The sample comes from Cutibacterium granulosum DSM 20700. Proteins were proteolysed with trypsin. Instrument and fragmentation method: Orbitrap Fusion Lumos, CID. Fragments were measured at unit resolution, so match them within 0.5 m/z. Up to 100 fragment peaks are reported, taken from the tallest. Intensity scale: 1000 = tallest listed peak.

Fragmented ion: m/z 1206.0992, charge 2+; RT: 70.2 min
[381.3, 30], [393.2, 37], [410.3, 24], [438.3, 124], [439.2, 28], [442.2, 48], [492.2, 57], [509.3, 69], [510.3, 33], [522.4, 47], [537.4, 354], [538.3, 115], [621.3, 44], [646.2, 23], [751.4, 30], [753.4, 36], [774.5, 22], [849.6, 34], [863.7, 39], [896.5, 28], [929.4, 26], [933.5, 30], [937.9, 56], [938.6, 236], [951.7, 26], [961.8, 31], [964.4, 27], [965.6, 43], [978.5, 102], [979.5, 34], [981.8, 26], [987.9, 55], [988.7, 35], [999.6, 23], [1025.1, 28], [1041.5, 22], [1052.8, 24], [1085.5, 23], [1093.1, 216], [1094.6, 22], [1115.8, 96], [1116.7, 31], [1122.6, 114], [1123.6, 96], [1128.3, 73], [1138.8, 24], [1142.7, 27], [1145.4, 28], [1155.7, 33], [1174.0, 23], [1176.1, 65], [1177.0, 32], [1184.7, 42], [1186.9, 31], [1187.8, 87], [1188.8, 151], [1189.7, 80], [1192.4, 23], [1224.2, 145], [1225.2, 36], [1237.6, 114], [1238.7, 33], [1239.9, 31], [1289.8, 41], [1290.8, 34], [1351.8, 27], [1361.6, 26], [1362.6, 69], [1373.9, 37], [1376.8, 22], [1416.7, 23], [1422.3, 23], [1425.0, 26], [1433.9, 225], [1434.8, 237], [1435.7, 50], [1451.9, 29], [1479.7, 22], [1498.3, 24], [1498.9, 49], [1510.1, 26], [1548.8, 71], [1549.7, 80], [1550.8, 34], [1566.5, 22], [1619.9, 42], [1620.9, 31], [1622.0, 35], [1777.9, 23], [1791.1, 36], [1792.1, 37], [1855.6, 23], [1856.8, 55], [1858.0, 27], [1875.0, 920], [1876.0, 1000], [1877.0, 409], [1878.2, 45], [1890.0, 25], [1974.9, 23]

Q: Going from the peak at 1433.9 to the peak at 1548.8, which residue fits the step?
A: Difference 114.9, in line with aspartate (D) (residue mass 115.0).

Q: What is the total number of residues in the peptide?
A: The peptide has 24 residues.

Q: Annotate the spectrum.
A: y3 (393.2), a5 (410.3), b5 (438.3), b5 M+1 (439.2), a6 (509.3), y4 (522.4), b6 (537.4), b6 M+1 (538.3), y5 (621.3), b9-H2O (774.5), y7 (849.6), b10 (863.7), y8 (964.4), b11 (978.5), b11 M+1 (979.5), y10 (1122.6), y10 M+1 (1123.6), y22(2+) (1128.3), y11 (1237.6), y11 M+1 (1238.7), b14 (1289.8), b14 M+1 (1290.8), b15 (1376.8), y13-NH3 (1416.7), y13 (1433.9), y13 M+1 (1434.8), y14 (1548.8), y14 M+1 (1549.7), y15 (1619.9), y15 M+1 (1620.9), y17 (1777.9), y18-H2O (1856.8), y18 (1875.0), y18 M+1 (1876.0), b20 (1890.0)

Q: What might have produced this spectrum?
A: VGAPLVPGTADPVDSADEVVEFAR
Confidence in the match: 0.90

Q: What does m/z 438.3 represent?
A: The peak at m/z 438.3 is assigned to b5, which represents the first 5 residues (VGAPL), charge 1+.

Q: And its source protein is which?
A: biotin carboxylase (H641_06855, U1F989), residues 129 to 152.